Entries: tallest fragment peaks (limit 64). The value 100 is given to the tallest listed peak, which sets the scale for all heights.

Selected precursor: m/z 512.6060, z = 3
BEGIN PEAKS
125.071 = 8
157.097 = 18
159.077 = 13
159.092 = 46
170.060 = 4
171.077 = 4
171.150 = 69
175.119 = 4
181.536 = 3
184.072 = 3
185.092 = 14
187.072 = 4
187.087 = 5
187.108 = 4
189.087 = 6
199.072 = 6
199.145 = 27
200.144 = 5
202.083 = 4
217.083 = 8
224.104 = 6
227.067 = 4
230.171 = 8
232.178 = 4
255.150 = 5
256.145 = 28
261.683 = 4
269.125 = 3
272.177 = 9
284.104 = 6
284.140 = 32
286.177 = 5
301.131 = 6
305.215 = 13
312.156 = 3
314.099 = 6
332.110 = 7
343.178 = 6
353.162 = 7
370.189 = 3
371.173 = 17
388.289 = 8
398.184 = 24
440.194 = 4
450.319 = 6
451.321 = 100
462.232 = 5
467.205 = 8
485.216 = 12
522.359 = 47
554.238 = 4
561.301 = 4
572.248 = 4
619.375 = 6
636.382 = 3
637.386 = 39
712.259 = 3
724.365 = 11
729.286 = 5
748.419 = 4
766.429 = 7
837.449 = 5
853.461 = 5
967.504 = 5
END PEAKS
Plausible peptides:
  VVSPWNSEDAK(+304.21), confident
Explained intensity: 79%; Protein match: Pyruvate dehydrogenase E1 component subunit beta, mitochondrial (Pdhb, Q9D051); Location: 174-184; Taxon: Mus musculus; Residues whose order the peaks leave open: P4-W5
Assignments: 157.097 is int(SP-CO), 159.077 is int(DA-CO), 159.092 is imm W, 171.150 is a2, 184.072 is int(NS-H2O), 185.092 is int(SP), 187.072 is int(DA), 187.108 is int(VS), 189.087 is int(SE-CO), 199.072 is int(SE-H2O), 199.145 is b2, 202.083 is int(NS), 217.083 is int(SE), 256.145 is int(PW-CO), 261.683 is y2 2+, 284.140 is int(PW), 286.177 is b3, 301.131 is int(WN), 305.215 is tag ion, 314.099 is int(SED-H2O), 332.110 is int(SED), 353.162 is int(SPW-H2O), 371.173 is int(SPW), 398.184 is int(PWN), 451.321 is y1, 485.216 is int(SPWN), 522.359 is y2, 619.375 is y3-H2O, 637.386 is y3, 729.286 is int(PWNSED), 748.419 is y4-H2O, 766.429 is y4, 853.461 is y5, 967.504 is y6

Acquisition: Origin (species): Mus musculus. Sample conditions: strain: Ts65Dn x B6C3F1 offspring; material: cerebral cortex synaptic fraction; extract: Triton-insoluble synaptic fraction. The enzyme used for digestion was trypsin. Instrument | Orbitrap Fusion.